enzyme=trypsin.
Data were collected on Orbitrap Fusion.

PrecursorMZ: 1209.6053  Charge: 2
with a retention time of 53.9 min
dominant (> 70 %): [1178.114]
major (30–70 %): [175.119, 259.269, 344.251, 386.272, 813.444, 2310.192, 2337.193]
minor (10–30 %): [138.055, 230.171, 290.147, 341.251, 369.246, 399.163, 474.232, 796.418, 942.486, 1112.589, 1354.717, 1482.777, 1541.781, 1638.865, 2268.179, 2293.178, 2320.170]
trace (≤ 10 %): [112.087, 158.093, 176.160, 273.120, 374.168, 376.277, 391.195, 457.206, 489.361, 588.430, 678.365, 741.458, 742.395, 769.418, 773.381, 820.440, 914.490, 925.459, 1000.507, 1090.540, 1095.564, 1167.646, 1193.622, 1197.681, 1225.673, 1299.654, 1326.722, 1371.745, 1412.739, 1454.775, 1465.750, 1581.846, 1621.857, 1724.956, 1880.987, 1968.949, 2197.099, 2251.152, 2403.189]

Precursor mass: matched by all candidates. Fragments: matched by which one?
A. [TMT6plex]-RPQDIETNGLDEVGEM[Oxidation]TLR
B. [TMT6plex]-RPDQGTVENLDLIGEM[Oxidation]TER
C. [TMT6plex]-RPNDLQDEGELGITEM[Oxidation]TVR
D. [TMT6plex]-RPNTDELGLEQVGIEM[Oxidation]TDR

Option D. Matched ions (b and y): 2 for A, 3 for B, 2 for C and 13 for D.

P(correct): 0.99
Marked peaks: immonium R-NH3 112.09; y1-NH3 158.09; y1 175.12; whole tag 230.17; y2-NH3 273.12; y2 290.15; y3-NH3 374.17; b1 386.27; y3 391.20; y4-CH4SO 474.23; y7-CH4SO 773.38; b5-NH3 796.42; b5 813.44; a6 914.49; b6-NH3 925.46; b6 942.49; y9-CH4SO 1000.51; b8-NH3 1095.56; b8 1112.59; a9 1197.68; b9 1225.67; y12-CH4SO 1299.65; a10 1326.72; b10 1354.72; y13-CH4SO 1412.74; a11 1454.78; b11-NH3 1465.75; b11 1482.78; y14-CH4SO 1541.78; b12 1581.85; b13 1638.87; b15 1880.99; y18-CH4SO 1968.95